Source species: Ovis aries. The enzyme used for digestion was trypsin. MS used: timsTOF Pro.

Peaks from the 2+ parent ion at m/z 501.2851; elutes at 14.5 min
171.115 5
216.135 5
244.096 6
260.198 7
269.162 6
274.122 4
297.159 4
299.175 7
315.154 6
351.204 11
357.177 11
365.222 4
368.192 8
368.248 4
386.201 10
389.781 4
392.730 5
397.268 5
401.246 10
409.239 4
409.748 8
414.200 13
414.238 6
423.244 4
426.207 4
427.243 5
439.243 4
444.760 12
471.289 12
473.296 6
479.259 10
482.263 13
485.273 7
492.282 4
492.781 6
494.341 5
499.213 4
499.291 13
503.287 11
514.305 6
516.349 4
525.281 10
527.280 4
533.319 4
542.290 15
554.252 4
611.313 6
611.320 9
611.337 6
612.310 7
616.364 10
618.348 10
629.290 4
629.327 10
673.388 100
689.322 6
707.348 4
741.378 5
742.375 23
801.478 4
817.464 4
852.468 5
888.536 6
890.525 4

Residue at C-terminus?
Lysine [K].

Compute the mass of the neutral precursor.
Computed: 1000.556 Da. Method: (m/z − 1.00728) × 2.

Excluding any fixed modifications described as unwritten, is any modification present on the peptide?
Yes. What should be reported: acetylation on the N-terminus.

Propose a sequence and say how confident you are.
#1 (+42.01)-ASKGLQDLK | high

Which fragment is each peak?
GL internal 171.115
SK internal 216.135
y2 260.198
LQD internal 357.177
b4-H2O 368.192
b4 386.201
y7-NH3²⁺ 392.730
y7²⁺ 401.246
GLQD internal 414.200
y8²⁺ 444.760
b5-NH3 482.263
y4-H2O 485.273
p-H2O²⁺ 492.282
p-NH3²⁺ 492.781
b5 499.291
y4 503.287
y5 616.364
y6 673.388
b7 742.375
y7 801.478

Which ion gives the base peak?
m/z 673.388 is assigned as y6, that is, the last 6 residues (GLQDLK), charge 1+.

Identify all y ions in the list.
y2, y4, y5, y6, y7 and y8.